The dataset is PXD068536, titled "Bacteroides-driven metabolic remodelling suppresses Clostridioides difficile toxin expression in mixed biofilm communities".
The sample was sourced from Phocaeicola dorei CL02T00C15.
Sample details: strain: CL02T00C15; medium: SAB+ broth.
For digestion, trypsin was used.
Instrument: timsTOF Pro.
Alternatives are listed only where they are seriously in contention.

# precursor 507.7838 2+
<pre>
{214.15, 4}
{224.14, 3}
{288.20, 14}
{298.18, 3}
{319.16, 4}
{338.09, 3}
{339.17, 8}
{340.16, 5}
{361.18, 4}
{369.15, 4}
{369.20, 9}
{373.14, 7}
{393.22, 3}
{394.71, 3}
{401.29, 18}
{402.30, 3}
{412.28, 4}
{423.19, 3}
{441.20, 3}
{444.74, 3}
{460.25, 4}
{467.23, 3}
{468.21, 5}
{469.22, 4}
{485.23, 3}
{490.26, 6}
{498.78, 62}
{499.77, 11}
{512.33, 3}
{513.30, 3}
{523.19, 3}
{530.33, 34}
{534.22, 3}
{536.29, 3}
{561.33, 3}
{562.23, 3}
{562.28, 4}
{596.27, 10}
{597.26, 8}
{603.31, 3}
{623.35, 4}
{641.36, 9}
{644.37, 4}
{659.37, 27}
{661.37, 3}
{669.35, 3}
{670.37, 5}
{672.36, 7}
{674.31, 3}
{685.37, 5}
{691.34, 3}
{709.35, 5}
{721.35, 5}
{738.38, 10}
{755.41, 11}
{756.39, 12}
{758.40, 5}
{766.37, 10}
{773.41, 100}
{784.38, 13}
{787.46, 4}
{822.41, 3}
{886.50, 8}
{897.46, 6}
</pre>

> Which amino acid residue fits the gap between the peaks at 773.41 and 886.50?
They sit 113.09 apart, and that matches leucine or isoleucine (L/I) (residue mass 113.08).

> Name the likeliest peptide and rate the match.
QINEEIIR, probability 99%

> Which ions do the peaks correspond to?
773.41	y6
498.78	precursor-18(2+)
530.33	y4
659.37	y5
401.29	y3
288.20	y2
756.39	y6-17
755.41	y6-18
596.27	b5-18
641.36	y5-18
886.50	y7
339.17	b3-17
373.14	int(NEE)
709.35	b6-18
468.21	b4-17
214.15	a2
513.30	y4-17
224.14	b2-18

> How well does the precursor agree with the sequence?
Error +2.5 ppm vs. calculated m/z 507.7826.

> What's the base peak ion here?
The ion at m/z 773.41 is y6, corresponding to the last 6 residues (NEEIIR), charge 1+.

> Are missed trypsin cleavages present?
No missed cleavages.